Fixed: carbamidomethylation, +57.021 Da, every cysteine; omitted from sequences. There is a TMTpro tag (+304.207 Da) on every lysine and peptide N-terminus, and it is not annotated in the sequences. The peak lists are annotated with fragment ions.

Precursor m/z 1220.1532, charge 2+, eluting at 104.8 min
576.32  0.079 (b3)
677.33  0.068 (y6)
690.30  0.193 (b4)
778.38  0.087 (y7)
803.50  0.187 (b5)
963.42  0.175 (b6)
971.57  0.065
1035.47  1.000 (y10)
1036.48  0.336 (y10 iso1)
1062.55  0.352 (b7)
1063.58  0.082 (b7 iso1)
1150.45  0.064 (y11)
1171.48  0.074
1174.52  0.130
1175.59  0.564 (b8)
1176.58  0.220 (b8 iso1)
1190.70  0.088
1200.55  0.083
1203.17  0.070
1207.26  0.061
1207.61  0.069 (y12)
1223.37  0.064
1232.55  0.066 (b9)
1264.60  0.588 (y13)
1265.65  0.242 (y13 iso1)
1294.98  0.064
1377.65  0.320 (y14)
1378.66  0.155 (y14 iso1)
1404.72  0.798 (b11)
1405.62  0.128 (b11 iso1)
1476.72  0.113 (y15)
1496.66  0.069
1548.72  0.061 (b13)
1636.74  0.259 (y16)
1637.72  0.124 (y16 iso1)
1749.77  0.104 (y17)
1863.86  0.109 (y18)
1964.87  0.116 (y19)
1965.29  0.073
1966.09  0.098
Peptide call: GITNLCVIGGDGSLTGANLFR (confidence 0.80) or GITNLCVIGGDGSLTGANIFR (confidence 0.15)
These differ only by I and L, which have the same mass.
Observed mass: 2438.292 Da

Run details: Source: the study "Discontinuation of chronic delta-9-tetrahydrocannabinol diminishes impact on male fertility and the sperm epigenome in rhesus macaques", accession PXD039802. The material is from Macaca mulatta. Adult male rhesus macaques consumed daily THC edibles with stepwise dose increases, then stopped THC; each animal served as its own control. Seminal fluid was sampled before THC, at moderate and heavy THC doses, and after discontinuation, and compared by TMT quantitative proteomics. Sample details: run type: fraction series; material: seminal fluid; mixed conditions: pre-THC, moderate THC, heavy THC and post-discontinuation samples plus pooled reference. The peptides come from proteins digested with trypsin. What were the spectra measured on? Orbitrap Fusion. Expect fragment mass errors of up to 0.5 m/z.